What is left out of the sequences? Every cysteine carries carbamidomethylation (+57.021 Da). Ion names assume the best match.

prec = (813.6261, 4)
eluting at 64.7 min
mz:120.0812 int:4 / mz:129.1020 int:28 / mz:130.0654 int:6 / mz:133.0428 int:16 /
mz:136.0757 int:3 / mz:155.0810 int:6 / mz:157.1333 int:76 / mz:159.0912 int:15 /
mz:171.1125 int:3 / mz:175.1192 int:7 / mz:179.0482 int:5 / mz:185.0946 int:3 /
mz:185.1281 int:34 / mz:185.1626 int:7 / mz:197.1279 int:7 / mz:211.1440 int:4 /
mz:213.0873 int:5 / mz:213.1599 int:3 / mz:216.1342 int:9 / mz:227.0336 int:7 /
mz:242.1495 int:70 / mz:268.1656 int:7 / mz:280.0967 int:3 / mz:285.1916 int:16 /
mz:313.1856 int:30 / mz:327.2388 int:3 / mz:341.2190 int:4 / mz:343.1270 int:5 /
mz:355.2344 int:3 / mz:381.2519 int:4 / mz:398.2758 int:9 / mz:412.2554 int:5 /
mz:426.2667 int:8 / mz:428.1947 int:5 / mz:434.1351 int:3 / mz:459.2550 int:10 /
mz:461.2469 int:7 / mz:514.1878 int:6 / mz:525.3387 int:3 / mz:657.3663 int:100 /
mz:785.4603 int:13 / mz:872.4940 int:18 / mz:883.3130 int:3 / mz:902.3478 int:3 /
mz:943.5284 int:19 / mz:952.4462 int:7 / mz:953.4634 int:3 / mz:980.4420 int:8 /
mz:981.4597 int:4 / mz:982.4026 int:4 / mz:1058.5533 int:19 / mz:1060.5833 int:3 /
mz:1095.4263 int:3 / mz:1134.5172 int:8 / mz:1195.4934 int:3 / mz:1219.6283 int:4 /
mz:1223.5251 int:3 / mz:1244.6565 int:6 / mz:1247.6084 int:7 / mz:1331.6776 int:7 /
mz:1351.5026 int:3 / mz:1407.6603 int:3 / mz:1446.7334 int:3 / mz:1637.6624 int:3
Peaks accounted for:
| m/z | ion |
|---|---|
| 175.1192 | y1 +R |
| 461.2469 | y4 +TNA |
| 657.3663 | y6 +PV |
| 785.4603 | y7 +K |
| 872.4940 | y8 +S |
| 943.5284 | y9 +A |
| 1058.5533 | y10 +D |
| 1244.6565 | y11 +W |
| 1331.6776 | y12 +S |
| 185.1281 | b2 +AL |
| 242.1495 | b3 +G |
| 313.1856 | b4 +A |
| 426.2667 | b5 +L |
| 525.3387 | b6 +V |
| 980.4420 | b10 |
| 1134.5172 | b12 +PG |
| 1247.6084 | b13 +L |
| 157.1333 | a2 |
| 285.1916 | a4 |
| 398.2758 | a5 |
| 952.4462 | a10 |
| 155.0810 | internal-PG |
| 171.1125 | internal-LG |
| 185.1626 | internal-LV-CO |
| 197.1279 | internal-PV |
| 213.0873 | internal-PD |
| 213.1599 | internal-LV |
| 216.1342 | internal-SK |
| 268.1656 | internal-PGL |
| 341.2190 | internal-GALV |
| 355.2344 | internal-LGAL |
| 412.2554 | internal-SKPV |
| 428.1947 | internal-PGLC |
| 133.0428 | C(cam) immonium |
| 159.0912 | W immonium |
Possible sequences:
#1 ALGALVDSCAPGLCPDWDSWDASKPVTNAR, carrying a sodium ion in place of a proton (+21.982 Da) at an undetermined site, fairly high
Source protein: Filamin-A (FLNA, P21333) | Species: Homo sapiens

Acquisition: The sample material stems from Homo sapiens. Proteins were digested with trypsin. Setup: Orbitrap Exploris 480, HCD.